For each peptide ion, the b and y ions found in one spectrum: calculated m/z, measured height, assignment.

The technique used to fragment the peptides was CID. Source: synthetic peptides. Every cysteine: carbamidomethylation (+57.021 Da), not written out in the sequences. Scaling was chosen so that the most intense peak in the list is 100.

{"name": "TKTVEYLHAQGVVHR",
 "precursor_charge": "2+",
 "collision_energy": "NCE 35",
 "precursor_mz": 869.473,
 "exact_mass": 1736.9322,
 "MZ": [312.178,331.198,383.720,411.246,430.266,452.249,510.315,522.280,559.309,567.336,590.323,654.844,695.395,704.378,713.888,722.372,754.902,766.432,782.418,818.950,835.456,903.491,972.515,1016.575,1043.552,1171.611,1179.638,1228.632,1308.681,1327.700,1407.749,1426.769,1508.797,1563.828],
 "RelativeIntensity": [9,2,1,15,5,2,6,2,7,30,4,4,41,26,8,10,59,72,12,8,40,100,33,41,25,18,46,3,22,16,9,12,4,16],
 "label": ["y2","b3","y7²⁺","y3","b4","y8²⁺","y4","b9²⁺","b5","y5","y10²⁺","y11²⁺","y6","y12²⁺","b13²⁺","b6","y13²⁺","y7","b14²⁺","y14²⁺","b7","y8","b8","y9","b9","b10","y10","b11","y11","b12","y12","b13","y13","b14"]}

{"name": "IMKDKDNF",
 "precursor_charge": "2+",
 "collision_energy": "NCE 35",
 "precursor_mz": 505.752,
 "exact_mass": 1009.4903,
 "MZ": [166.086,244.631,245.132,262.129,280.129,366.191,373.227,383.690,395.156,423.213,449.210,488.254,523.251,616.349,638.278,731.376,766.373,845.419,897.413],
 "RelativeIntensity": [3,1,18,2,7,1,2,41,2,18,52,27,7,4,35,12,100,4,14],
 "label": ["y1","b4²⁺","b2","y4²⁺","y2","b6²⁺","b3","y6²⁺","y3","b7²⁺","y7²⁺","b4","y4","b5","y5","b6","y6","b7","y7"]}

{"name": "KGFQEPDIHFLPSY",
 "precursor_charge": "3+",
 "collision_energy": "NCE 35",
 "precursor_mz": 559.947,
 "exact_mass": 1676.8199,
 "MZ": [182.081,269.113,366.166,526.762,544.774,590.293,600.296,656.838,705.364,748.880,802.373],
 "RelativeIntensity": [12,3,29,5,3,3,8,82,7,100,16],
 "label": ["y1","y2","y3","b9²⁺","y9²⁺","b5","b10²⁺","b11²⁺","b12²⁺","b13²⁺","b7"]}

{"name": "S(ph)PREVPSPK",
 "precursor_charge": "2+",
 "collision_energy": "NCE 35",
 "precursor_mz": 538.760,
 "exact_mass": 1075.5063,
 "MZ": [244.166,406.735,428.250,455.261,527.319,649.271,833.355],
 "RelativeIntensity": [4,3,3,100,2,4,3],
 "label": ["y2","y7²⁺","y4","y8²⁺","y5","b5","b7"]}

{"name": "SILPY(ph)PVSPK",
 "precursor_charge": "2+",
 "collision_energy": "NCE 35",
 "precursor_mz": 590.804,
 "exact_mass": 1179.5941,
 "MZ": [201.123,314.207,331.198,434.204,490.746,527.319,867.401,980.485],
 "RelativeIntensity": [5,10,2,100,53,1,41,3],
 "label": ["b2","b3","y3","y7²⁺","y8²⁺","y5","y7","y8"]}

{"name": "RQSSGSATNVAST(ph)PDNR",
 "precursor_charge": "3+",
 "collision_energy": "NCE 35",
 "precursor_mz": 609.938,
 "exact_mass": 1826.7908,
 "MZ": [175.119,230.119,285.167,289.162,302.146,337.664,341.631,372.199,385.147,388.188,404.189,420.666,445.210,459.231,470.200,494.744,501.242,516.253,527.222,530.263,573.779,577.746,603.284,656.780,664.286,674.322,682.256,685.291,712.812,769.288,770.325,772.323,775.369,827.347,840.325,889.412,939.393,988.481,1053.436,1059.518],
 "RelativeIntensity": [2,2,2,6,1,1,5,1,8,2,1,19,19,3,18,100,35,13,8,61,28,29,10,3,8,6,12,4,2,44,17,2,12,6,52,9,6,10,2,2],
 "label": ["y1","b4²⁺","b2","y2","b6²⁺","b7²⁺","y5²⁺","b3","y6²⁺","b8²⁺","y3","y7²⁺","b9²⁺","b4","y8²⁺","b10²⁺","y4","b5","y9²⁺","b11²⁺","b12²⁺","y10²⁺","b6","y12²⁺","b13²⁺","b7","y5","y13²⁺","b14²⁺","y6","b15²⁺","y15²⁺","b8","b16²⁺","y7","b9","y8","b10","y9","b11"]}

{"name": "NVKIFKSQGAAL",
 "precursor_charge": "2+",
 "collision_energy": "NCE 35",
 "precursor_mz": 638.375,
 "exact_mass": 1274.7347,
 "MZ": [203.139,214.119,331.198,342.214,455.298,459.256,473.279,501.790,531.819,537.309,546.288,572.827,581.353,602.366,674.383,730.461,817.493,821.452,934.536,945.552,1002.573,1062.631,1073.610,1144.647],
 "RelativeIntensity": [2,9,3,11,44,3,4,4,100,10,14,58,21,33,19,9,4,73,75,7,2,29,4,1],
 "label": ["y2","b2","y4","b3","b4","y5","b8²⁺","b9²⁺","y10²⁺","b10²⁺","y6","b11²⁺","y11²⁺","b5","y7","b6","b7","y8","y9","b8","b9","y10","b10","b11"]}

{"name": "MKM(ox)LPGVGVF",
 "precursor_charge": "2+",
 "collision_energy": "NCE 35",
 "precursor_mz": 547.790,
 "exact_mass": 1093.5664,
 "MZ": [166.086,260.143,265.155,309.161,322.176,387.206,407.178,415.717,421.245,465.251,478.266,482.270,520.262,575.319,617.315,674.336,688.403,773.405,830.426,835.438,929.495,963.533],
 "RelativeIntensity": [12,5,3,3,6,1,4,4,2,100,1,4,76,72,7,5,4,26,9,11,24,2],
 "label": ["y1","b2","y2","b5²⁺","y3","b7²⁺","b3","b8²⁺","y4","b9²⁺","y5","y9²⁺","b4","y6","b5","b6","y7","b7","b8","y8","b9","y9"]}

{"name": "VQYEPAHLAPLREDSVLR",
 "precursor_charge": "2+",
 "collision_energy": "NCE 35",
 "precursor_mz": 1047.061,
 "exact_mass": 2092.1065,
 "MZ": [387.271,391.198,474.303,520.240,589.330,688.330,703.399,718.373,787.444,810.412,825.389,851.965,853.928,903.463,933.497,938.473,960.005,987.558,997.526,1009.510,1084.611,1155.648,1219.647,1268.732,1375.748,1476.828,1504.791,1619.818,1805.918,1919.002],
 "RelativeIntensity": [1,1,45,1,10,4,5,4,100,3,5,2,1,5,10,10,3,2,1,9,4,4,1,3,3,2,7,44,1,7],
 "label": ["y3","b3","y4","b4","y5","b6","y12²⁺","y6","y14²⁺","b14²⁺","b7","y15²⁺","b15²⁺","b16²⁺","y16²⁺","b8","b17²⁺","y8","y17²⁺","b9","y9","y10","b11","y11","b12","y13","b13","b14","b16","b17"]}

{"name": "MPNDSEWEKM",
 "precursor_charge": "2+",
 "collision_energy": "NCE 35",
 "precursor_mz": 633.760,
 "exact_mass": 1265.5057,
 "MZ": [229.101,278.153,343.143,407.196,458.170,519.714,545.202,559.235,568.240,593.275,674.245,722.318,809.350,860.324,924.377,989.367,1038.420,1117.462,1135.472],
 "RelativeIntensity": [2,9,2,4,9,2,3,4,100,12,7,3,14,5,8,23,15,6,19],
 "label": ["b2","y2","b3","y3","b4","y8²⁺","b5","b9²⁺","y9²⁺","y4","b6","y5","y6","b7","y7","b8","y8","b9","y9"]}

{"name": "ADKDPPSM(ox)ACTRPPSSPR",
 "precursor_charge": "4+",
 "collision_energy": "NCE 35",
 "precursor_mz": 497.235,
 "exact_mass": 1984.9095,
 "MZ": [187.071,312.653,315.166,320.674,353.178,356.169,359.204,376.857,398.725,425.869,429.687,430.193,446.236,449.249,454.880,465.205,481.883,487.231,514.234,519.582,527.246,529.264,545.221,557.924,564.783,595.744,600.622,624.299,638.300,640.341,673.795,681.816,711.331,730.343,778.869,858.366],
 "RelativeIntensity": [5,8,5,2,5,6,1,9,4,24,11,65,12,29,2,25,35,20,28,68,6,33,3,24,100,8,69,2,33,3,8,17,6,4,3,2],
 "label": ["b2","b6²⁺","b3","y6²⁺","y9³⁺","b7²⁺","y3","y10³⁺","y7²⁺","y11³⁺","b8²⁺","b4","y4","y8²⁺","y12³⁺","b9²⁺","b13³⁺","y13³⁺","b14³⁺","y14³⁺","b5","y9²⁺","b10²⁺","y15³⁺","y10²⁺","b11²⁺","y16³⁺","b6","y11²⁺","y6","b12²⁺","y12²⁺","b7","y13²⁺","y14²⁺","b8"]}

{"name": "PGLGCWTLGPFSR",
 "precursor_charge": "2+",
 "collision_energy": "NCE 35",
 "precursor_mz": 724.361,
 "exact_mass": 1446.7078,
 "MZ": [262.151,268.166,325.187,389.216,409.219,485.218,506.272,562.271,563.294,590.782,647.324,671.297,675.835,676.378,772.345,777.425,885.429,942.450,963.505,1123.535,1180.557,1186.571,1273.603,1293.641,1350.662],
 "RelativeIntensity": [3,8,6,2,2,13,34,5,100,1,6,13,2,53,10,61,18,6,54,21,41,4,4,6,7],
 "label": ["y2","b3","b4","y7²⁺","y3","b5","y4","y9²⁺","y5","y10²⁺","y11²⁺","b6","y12²⁺","y6","b7","y7","b8","b9","y8","y9","y10","b11","b12","y11","y12"]}

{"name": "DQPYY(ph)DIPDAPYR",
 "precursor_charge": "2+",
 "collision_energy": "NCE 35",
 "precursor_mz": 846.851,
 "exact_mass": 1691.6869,
 "MZ": [435.235,473.735,504.209,506.272,621.299,718.352,725.308,747.239,789.337,831.436,862.266,946.463,975.350,1187.429,1189.493,1258.466,1352.556,1449.609,1518.583],
 "RelativeIntensity": [9,1,4,9,2,60,100,16,4,12,3,10,36,3,4,8,2,8,2],
 "label": ["y3","y8²⁺","b4","y4","y5","y6","y11²⁺","b5","y12²⁺","y7","b6","y8","b7","b9","y9","b10","y10","y11","b12"]}